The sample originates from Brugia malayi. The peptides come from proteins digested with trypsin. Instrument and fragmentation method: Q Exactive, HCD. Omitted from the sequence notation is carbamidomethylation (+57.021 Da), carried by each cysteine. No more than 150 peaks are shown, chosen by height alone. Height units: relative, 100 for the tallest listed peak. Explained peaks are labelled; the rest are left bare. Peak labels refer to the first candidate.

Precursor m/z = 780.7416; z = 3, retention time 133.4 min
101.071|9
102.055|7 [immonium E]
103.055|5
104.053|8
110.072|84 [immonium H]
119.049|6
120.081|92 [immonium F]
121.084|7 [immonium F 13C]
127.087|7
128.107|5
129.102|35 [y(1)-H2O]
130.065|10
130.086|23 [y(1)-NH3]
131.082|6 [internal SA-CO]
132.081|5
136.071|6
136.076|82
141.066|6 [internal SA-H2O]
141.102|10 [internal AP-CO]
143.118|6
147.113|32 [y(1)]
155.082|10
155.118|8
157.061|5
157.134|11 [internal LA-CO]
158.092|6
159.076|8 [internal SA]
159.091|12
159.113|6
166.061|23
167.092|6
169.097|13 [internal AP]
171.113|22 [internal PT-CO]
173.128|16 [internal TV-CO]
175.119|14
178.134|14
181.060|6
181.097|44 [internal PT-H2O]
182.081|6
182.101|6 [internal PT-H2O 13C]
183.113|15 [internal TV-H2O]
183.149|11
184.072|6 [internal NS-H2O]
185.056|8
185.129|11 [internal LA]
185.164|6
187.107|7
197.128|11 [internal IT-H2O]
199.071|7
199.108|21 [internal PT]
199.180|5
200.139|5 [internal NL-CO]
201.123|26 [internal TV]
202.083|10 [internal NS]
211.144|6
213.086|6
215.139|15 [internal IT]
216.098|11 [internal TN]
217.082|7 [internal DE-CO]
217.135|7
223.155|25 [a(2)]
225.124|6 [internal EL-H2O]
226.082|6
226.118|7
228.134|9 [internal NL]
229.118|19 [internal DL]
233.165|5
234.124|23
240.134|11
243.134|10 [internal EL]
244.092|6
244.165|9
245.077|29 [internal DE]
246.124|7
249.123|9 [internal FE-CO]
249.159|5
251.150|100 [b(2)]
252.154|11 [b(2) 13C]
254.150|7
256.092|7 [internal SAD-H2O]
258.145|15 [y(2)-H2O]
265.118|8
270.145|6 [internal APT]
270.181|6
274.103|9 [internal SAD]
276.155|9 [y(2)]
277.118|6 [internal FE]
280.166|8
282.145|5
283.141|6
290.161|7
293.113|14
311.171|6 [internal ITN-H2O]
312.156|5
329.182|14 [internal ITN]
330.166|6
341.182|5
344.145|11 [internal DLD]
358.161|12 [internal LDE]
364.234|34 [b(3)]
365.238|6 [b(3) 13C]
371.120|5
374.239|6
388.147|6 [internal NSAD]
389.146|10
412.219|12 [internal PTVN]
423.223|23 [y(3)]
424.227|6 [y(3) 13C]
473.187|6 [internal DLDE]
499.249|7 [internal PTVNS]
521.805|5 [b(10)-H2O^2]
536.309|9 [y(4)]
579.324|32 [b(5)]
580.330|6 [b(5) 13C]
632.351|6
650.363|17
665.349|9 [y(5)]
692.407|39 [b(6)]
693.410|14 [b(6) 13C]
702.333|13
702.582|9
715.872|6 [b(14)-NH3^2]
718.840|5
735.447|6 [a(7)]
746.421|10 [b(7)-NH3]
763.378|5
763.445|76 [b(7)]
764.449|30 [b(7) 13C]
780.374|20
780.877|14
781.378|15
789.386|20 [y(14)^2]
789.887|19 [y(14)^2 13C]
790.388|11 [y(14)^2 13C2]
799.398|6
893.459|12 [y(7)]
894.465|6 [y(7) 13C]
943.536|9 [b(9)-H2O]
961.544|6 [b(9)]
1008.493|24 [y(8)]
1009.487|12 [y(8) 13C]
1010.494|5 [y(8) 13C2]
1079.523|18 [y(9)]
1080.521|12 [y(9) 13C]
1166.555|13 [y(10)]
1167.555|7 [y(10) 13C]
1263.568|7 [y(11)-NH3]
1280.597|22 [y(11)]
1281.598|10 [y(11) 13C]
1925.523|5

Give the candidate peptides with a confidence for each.
  LHITNLAPTVNSADLDELFEK (confidence 0.99)

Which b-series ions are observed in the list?
b2, b3, b5, b6, b7 and b9.

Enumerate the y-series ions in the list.
y1, y2, y3, y4, y5, y7, y8, y9, y10, y11 and y14.